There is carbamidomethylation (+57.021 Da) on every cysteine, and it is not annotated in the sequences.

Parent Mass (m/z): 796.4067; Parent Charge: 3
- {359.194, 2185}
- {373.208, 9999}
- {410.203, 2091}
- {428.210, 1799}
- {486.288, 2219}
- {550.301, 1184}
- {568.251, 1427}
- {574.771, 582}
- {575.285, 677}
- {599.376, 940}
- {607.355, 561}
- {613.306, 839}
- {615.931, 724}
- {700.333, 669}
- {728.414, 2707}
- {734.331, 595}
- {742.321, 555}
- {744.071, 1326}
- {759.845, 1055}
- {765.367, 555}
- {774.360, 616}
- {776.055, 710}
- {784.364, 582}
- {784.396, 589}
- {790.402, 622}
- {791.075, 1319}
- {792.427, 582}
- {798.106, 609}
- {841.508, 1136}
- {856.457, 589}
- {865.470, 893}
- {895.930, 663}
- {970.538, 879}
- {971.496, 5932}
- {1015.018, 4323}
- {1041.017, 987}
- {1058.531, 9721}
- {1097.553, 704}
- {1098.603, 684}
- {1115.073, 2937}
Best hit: GTLSSPDFHAYLQELELIPEK
Confidence: 99%
Mods: none
Molecular formula: C109H167N25O35
Intensity explained: 73%
Backbone bonds with an ion: 12 of 20
Measured neutral mass: 2386.198 Da
Order taken from the database: G1-T2, P6-D7, F8-L12, P19-K21
Interpreted peaks: {"359.194": "b4", "373.208": "y3", "428.210": "b5-H2O", "486.288": "y4", "568.251": "internal-PDFHA", "599.376": "y5", "700.333": "b13-H2O++", "728.414": "y6", "790.402": "prec-H2O+++", "841.508": "y7", "856.457": "y14-H2O++", "865.470": "y14++", "970.538": "y8", "971.496": "y16++", "1015.018": "y17++", "1058.531": "y18++", "1098.603": "y9", "1115.073": "y19++"}

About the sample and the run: This one is from Flavobacterium sp. F52. Sample details: strain: DSM2064 (UW101); material: whole cells; medium: minimal A medium with xyloglucan. Protease: trypsin. Spectra were acquired on Orbitrap Fusion.